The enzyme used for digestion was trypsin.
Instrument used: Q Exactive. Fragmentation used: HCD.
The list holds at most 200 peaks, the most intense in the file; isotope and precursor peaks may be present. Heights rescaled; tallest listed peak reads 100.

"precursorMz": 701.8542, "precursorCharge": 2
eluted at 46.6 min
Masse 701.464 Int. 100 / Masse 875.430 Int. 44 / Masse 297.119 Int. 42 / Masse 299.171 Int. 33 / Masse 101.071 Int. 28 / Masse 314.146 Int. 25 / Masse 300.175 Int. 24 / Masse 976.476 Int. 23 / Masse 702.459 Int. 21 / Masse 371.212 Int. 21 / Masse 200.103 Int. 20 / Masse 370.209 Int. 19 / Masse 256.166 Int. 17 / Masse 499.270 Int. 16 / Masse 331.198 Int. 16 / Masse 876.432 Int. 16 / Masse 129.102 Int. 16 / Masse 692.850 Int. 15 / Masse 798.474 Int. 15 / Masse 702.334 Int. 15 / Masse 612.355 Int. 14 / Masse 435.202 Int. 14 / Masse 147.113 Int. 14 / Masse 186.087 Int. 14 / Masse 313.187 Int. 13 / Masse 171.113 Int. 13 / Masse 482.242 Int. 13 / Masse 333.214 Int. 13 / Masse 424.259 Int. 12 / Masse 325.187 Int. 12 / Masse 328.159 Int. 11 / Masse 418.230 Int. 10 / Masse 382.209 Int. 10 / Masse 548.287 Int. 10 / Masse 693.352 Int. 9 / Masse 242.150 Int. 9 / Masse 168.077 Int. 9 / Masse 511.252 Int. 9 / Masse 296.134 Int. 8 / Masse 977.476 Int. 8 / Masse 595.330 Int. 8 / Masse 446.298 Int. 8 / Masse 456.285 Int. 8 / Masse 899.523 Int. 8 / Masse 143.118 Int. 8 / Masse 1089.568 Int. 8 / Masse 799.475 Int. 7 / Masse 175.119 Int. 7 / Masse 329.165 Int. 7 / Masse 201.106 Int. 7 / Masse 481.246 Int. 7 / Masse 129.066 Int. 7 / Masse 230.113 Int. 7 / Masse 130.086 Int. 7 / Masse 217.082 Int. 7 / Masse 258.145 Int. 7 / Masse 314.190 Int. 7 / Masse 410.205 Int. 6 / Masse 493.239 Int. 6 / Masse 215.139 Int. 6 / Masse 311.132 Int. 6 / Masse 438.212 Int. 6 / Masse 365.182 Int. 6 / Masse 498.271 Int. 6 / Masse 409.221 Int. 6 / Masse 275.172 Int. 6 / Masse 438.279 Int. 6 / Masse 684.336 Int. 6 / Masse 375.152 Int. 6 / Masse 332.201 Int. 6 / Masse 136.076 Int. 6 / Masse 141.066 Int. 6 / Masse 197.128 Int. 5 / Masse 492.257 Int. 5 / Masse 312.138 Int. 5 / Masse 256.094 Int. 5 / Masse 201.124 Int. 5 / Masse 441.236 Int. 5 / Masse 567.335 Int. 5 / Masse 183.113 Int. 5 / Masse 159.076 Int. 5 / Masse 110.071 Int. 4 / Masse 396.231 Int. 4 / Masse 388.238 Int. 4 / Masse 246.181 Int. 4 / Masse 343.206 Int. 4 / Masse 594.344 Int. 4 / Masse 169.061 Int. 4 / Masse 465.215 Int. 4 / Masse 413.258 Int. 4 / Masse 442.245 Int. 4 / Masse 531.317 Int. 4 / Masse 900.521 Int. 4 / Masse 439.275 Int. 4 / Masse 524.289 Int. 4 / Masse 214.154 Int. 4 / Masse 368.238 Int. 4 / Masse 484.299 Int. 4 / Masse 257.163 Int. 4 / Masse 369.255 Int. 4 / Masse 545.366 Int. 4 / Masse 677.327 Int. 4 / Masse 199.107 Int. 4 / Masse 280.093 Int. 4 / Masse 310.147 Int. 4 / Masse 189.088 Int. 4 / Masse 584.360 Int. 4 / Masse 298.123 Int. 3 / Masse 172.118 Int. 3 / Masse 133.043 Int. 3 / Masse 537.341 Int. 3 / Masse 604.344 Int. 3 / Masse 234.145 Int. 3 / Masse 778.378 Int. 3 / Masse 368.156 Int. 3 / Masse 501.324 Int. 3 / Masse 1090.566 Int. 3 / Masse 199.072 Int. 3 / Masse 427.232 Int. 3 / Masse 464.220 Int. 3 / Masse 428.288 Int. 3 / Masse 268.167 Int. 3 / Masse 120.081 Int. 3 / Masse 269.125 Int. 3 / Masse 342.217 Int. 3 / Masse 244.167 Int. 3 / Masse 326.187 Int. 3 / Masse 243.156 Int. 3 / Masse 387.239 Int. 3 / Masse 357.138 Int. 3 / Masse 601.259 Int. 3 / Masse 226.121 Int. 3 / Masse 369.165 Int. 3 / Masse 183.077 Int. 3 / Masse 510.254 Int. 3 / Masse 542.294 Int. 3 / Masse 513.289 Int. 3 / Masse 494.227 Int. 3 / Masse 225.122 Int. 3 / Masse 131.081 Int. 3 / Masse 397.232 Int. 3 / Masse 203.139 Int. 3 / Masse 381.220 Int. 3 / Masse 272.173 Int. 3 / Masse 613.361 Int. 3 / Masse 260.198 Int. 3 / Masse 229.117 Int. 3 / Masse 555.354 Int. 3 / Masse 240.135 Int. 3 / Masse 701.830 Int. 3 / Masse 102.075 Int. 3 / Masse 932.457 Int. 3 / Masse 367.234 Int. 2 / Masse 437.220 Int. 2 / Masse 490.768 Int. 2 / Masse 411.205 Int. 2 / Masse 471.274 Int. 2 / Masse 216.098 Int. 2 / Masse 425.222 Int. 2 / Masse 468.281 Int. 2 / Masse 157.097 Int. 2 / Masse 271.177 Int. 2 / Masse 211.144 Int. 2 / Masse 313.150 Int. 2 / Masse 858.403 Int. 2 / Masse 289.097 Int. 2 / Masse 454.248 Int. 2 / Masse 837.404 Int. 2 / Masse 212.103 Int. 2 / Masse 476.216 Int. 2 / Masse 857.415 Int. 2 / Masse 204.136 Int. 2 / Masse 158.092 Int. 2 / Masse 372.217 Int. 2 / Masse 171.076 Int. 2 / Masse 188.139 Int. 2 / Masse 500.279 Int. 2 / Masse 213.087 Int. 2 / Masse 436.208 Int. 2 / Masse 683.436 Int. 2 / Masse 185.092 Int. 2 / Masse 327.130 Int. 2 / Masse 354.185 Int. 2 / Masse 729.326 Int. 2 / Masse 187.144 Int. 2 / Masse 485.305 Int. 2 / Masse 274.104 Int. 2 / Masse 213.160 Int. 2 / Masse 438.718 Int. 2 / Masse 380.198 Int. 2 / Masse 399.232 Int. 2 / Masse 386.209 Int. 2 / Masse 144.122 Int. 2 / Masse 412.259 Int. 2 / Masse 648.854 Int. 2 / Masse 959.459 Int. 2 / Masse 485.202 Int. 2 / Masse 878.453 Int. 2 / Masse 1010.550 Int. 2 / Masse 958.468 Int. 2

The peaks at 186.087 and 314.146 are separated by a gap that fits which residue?
Gap 128.059: glutamine (Q), residue mass 128.059.

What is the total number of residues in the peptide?
It has 12 residues.

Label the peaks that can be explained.
| m/z | ion |
|---|---|
| 101.071 | a1 |
| 102.075 | a1 13C |
| 129.102 | y1-H2O |
| 130.086 | y1-NH3 |
| 133.043 | immonium C(cam) |
| 147.113 | y1 |
| 158.092 | a2 |
| 168.077 | b2-H2O |
| 169.061 | b2-NH3 |
| 186.087 | b2 |
| 257.163 | y2-H2O |
| 258.145 | y2-NH3 |
| 275.172 | y2 |
| 296.134 | b3-H2O |
| 297.119 | b3-NH3 |
| 298.123 | b3-NH3 13C |
| 299.171 | int(GQI) |
| 314.146 | b3 |
| 399.232 | a4 |
| 409.221 | b4-H2O |
| 410.205 | b4-NH3 |
| 411.205 | b4-NH3 13C |
| 427.232 | b4 |
| 435.202 | y3 |
| 436.208 | y3 13C |
| 441.236 | int(PTEL) |
| 511.252 | b5-NH3 |
| 548.287 | y4 |
| 677.327 | y5 |
| 692.850 | p-H2O++ |
| 693.352 | p-H2O++ 13C |
| 729.326 | int(PTELC[Carbamidomethyl]Q) |
| 778.378 | y6 |
| 837.404 | b8-H2O |
| 857.415 | y7-H2O |
| 858.403 | y7-NH3 |
| 875.430 | y7 |
| 876.432 | y7 13C |
| 958.468 | y8-H2O |
| 959.459 | y8-NH3 |
| 976.476 | y8 |
| 977.476 | y8 13C |
| 1089.568 | y9 |
| 1090.566 | y9 13C |

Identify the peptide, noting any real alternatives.
QGQITPTELC[Carbamidomethyl]QK
P(correct): 99%
Looks chimeric with: GTDTQTPAVLSPSK (2+), giving b2 159.076, y2 234.145, b3 274.104, y3 331.198, b4 375.152, y4 418.230, y5 531.317, y8 798.474, y9 899.523